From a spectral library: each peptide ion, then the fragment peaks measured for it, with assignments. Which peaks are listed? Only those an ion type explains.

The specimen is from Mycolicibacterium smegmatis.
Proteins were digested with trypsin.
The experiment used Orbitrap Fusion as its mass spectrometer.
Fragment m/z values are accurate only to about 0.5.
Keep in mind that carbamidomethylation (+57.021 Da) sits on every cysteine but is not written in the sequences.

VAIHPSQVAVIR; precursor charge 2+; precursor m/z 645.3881
• 171.17 — 0.06 "b2"
• 175.14 — 0.15 "y1"
• 288.23 — 0.03 "y2"
• 393.18 — 0.13 "a4"
• 421.21 — 0.11 "b4"
• 494.82 — 0.19 "y9-H2O²⁺"
• 503.98 — 0.16 "y9²⁺"
• 772.42 — 0.05 "y7"
• 851.53 — 0.03 "y8-H2O"
• 869.57 — 1.00 "y8"
• 870.55 — 0.23 "y8 M+1"
• 1006.70 — 0.07 "y9"
P(correct): 99%

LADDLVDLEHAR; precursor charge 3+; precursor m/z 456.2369
• 157.13 — 0.53 "a2 or y1-H2O"
• 175.09 — 0.43 "y1"
• 185.14 — 0.45 "b2"
• 229.18 — 0.26 "y2-NH3"
• 246.17 — 0.20 "y2"
• 313.36 — 0.13 "y5²⁺"
• 366.18 — 0.13 "y3-NH3"
• 383.24 — 0.38 "y3"
• 387.24 — 0.13 "a4"
• 415.12 — 0.15 "b4"
• 420.26 — 0.18 "y7²⁺"
• 512.30 — 0.31 "y4"
• 513.25 — 0.08 "y4 M+1"
• 625.40 — 0.50 "y5"
• 626.32 — 0.19 "y5 M+1"
• 723.33 — 0.13 "y6-NH3"
• 740.37 — 1.00 "y6"
• 741.37 — 0.34 "y6 M+1"
• 839.41 — 0.59 "y7"
• 840.41 — 0.29 "y7 M+1"
P(correct): 99%